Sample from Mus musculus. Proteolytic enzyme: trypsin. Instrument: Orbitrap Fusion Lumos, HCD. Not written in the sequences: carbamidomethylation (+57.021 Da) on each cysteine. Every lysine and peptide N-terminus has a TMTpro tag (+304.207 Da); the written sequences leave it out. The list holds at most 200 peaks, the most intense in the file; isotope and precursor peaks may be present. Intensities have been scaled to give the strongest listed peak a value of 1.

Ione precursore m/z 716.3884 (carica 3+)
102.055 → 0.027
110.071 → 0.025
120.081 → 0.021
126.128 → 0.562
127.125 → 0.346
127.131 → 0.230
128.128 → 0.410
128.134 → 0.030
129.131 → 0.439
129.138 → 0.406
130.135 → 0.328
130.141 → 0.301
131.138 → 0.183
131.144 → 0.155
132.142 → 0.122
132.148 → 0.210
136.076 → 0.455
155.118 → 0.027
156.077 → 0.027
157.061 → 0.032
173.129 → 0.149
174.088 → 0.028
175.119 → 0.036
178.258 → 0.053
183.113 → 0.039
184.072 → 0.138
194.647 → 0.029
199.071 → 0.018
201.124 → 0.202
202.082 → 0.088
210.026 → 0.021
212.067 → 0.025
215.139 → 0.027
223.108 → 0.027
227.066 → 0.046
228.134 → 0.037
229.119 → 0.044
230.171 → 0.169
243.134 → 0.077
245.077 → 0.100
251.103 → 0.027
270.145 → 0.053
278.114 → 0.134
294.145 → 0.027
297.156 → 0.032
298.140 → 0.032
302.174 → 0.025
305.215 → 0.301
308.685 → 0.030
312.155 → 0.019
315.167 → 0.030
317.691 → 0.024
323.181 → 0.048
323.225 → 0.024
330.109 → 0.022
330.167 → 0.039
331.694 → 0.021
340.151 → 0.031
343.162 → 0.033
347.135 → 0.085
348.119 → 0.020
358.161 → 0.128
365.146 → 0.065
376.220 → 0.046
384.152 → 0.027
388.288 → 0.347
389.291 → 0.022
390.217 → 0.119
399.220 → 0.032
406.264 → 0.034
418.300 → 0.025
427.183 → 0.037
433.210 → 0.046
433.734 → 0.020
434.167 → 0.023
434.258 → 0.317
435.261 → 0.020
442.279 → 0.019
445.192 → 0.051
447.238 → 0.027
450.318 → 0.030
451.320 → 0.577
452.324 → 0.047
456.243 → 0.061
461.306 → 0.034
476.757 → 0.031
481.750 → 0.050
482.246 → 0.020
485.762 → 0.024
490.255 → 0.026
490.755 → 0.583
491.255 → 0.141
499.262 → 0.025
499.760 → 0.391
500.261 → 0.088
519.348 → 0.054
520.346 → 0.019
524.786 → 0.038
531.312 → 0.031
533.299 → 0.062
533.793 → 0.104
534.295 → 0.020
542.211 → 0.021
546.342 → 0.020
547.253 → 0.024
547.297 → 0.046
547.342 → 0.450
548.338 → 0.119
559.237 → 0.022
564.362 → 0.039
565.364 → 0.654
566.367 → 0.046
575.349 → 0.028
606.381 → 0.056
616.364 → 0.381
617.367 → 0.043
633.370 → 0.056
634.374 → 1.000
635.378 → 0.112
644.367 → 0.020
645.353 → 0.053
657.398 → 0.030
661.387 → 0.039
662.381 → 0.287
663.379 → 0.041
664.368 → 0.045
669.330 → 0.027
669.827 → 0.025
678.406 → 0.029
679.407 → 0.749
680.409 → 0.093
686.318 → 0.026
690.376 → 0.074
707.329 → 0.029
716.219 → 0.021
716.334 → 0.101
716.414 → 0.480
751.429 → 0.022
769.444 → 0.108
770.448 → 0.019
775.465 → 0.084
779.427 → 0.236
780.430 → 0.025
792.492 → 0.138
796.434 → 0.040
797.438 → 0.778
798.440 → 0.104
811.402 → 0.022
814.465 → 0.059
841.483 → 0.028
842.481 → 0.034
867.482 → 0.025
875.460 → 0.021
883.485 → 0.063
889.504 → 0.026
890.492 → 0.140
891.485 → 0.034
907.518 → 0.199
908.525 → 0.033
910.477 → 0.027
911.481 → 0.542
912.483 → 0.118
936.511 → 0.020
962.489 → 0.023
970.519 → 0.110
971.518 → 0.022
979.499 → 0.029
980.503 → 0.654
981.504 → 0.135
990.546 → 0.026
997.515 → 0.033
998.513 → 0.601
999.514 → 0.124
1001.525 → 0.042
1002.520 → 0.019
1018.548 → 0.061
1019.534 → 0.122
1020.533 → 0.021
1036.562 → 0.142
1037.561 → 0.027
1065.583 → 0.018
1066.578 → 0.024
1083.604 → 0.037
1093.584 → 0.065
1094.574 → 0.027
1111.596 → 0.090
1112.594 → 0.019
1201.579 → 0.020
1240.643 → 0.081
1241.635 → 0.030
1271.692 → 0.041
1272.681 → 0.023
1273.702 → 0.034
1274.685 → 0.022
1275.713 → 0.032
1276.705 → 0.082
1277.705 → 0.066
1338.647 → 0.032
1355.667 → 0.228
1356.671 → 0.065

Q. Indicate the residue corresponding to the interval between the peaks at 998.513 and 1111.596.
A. It works out to 113.083, which fits leucine or isoleucine (L/I) (residue mass 113.084).

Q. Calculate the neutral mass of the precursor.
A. The calculation (m/z − 1.00728) × 3 returns 2146.143 Da.

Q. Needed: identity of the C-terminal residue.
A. Lysine [K].

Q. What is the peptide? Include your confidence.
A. ELSYNSLEDLNNK
Confidence: confident

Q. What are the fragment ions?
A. 102.055 [immonium E] | 126.128 [reporter] | 127.125 [reporter] | 127.131 [reporter] | 128.128 [reporter] | 128.134 [reporter] | 129.131 [reporter] | 129.138 [reporter] | 130.135 [reporter] | 130.141 [reporter] | 131.138 [reporter] | 131.144 [reporter] | 132.142 [reporter] | 132.148 [reporter] | 136.076 [immonium Y] | 173.129 [internal-LS-CO] | 174.088 [internal-NS-CO] | 183.113 [internal-LS-H2O] | 184.072 [internal-NS-H2O] | 201.124 [internal-LS] | 202.082 [internal-NS] | 215.139 [internal-LE-CO] | 223.108 [internal-SY-CO] | 227.066 [internal-ED-H2O] | 228.134 [internal-LN] | 229.119 [internal-DL] | 243.134 [internal-LE] | 245.077 [internal-ED] | 251.103 [internal-SY] | 278.114 [internal-YN] | 297.156 [internal-NSL-H2O] | 305.215 [whole tag] | 312.155 [internal-SLE-H2O] | 315.167 [internal-NSL] | 330.167 [internal-SLE] | 331.694 [y3-NH3(2+)] | 340.151 [internal-LED-H2O] | 343.162 [internal-DLN] | 347.135 [internal-SYN-H2O] | 358.161 [internal-LED] | 365.146 [internal-SYN] | 406.264 [a1] | 434.258 [b1] | 435.261 [b1 iso1] | 445.192 [internal-SLED] | 451.320 [y1] | 452.324 [y1 iso1] | 519.348 [a2] | 547.342 [b2] | 548.338 [y2-NH3] | 565.364 [y2] | 566.367 [y2 iso1] | 606.381 [a3] | 616.364 [b3-H2O] | 617.367 [b3-H2O iso1] | 634.374 [b3] | 635.378 [b3 iso1] | 662.381 [y3-NH3] | 663.379 [y3-NH3 iso1] | 679.407 [y3] | 680.409 [y3 iso1] | 769.444 [a4] | 770.448 [a4 iso1] | 775.465 [y4-NH3] | 779.427 [b4-H2O] | 780.430 [b4-H2O iso1] | 792.492 [y4] | 797.438 [b4] | 798.440 [b4 iso1] | 883.485 [a5] | 889.504 [y5-H2O] | 890.492 [y5-NH3] | 907.518 [y5] | 908.525 [y5 iso1] | 911.481 [b5] | 912.483 [b5 iso1] | 970.519 [a6] | 971.518 [a6 iso1] | 980.503 [b6-H2O] | 981.504 [b6-H2O iso1] | 998.513 [b6] | 999.514 [b6 iso1] | 1018.548 [y6-H2O] | 1019.534 [y6-NH3] | 1020.533 [y6-NH3 iso1] | 1036.562 [y6] | 1037.561 [y6 iso1] | 1083.604 [a7] | 1093.584 [b7-H2O] | 1094.574 [b7-NH3] | 1111.596 [b7] | 1112.594 [b7 iso1] | 1240.643 [b8] | 1338.647 [b9-NH3] | 1355.667 [b9] | 1356.671 [b9 iso1]

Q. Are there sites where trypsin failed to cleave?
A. There are none.

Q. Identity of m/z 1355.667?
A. At m/z 1355.667 the ion is b9, which denotes the first 9 residues (ELSYNSLED), charge 1+.

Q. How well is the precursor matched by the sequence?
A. theoretical_mz=716.3874; error=+1.4 ppm.

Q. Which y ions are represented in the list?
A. y1, y2, y3, y4, y5 and y6.